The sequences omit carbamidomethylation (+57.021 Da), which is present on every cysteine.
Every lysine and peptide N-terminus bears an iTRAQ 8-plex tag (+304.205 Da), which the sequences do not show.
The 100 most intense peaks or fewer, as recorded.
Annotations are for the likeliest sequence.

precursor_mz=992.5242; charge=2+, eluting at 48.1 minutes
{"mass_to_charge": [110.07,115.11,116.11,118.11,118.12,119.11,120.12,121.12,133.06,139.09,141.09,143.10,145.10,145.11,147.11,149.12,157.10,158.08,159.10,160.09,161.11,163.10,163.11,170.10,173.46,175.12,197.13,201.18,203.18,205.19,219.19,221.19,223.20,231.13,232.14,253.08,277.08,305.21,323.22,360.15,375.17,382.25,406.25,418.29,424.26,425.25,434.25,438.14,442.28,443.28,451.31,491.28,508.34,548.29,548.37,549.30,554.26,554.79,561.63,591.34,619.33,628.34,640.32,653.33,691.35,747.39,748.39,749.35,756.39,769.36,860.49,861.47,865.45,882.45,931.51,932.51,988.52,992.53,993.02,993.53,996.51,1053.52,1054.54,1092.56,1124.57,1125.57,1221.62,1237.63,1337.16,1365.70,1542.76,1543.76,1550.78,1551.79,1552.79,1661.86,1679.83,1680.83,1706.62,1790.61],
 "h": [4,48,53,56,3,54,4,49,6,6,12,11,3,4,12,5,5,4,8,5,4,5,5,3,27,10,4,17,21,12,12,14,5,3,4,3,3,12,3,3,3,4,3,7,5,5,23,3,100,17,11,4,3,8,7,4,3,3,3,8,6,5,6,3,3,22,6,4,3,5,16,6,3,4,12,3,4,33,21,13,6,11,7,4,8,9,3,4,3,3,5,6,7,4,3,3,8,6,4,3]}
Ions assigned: 175.12 y1 | 232.14 y2 | 442.28 y4 | 628.34 y6 | 996.51 y10 | 1053.52 y11 | 1124.57 y12 | 1237.63 y13 | 1365.70 y14 | 1550.78 y17 | 434.25 b1 | 491.28 b2 | 548.29 b3 | 619.33 b4 | 747.39 b5 | 860.49 b6 | 931.51 b7 | 988.52 b8 | 1542.76 b14 | 424.26 y4-H2O | 425.25 y4-NH3 | 882.45 y9-NH3 | 406.25 a1 | 591.34 a4 | 305.21 intact tag | 115.11 reporter | 116.11 reporter | 118.11 reporter | 118.12 reporter | 119.11 reporter | 120.12 reporter | 121.12 reporter | 443.28 y4 iso1 | 748.39 b5 iso1 | 932.51 b7 iso1 | 1125.57 y12 iso1 | 1543.76 b14 iso1 | 1551.79 y17 iso1 | 1552.79 y17 iso2
Candidates, best first: {"EGGAQLAGPAAEADPLGR": 0.99}
Calculated monoisotopic mass: 1983.0328 Da
Mass error: +0.5 ppm
Intensity explained: 59%
Cleavages seen: 12 of 17
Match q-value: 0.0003
Observed mass: 1983.034 Da
Stretches of unproven order: P9-E12, A13-D14, P15-L16

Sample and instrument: The sample comes from Sus scrofa domesticus. Experimental condition: run type: fraction series; strain: Duroc x Landrace x Large White crossbred; material: longissimus dorsi skeletal muscle; multiplexed diets: control (1.31% lysine), lysine deficiency (0.83% lysine), lysine rescue, pooled reference; fraction: 8. enzyme=trypsin. Note that the data were acquired on Orbitrap Fusion with HCD fragmentation.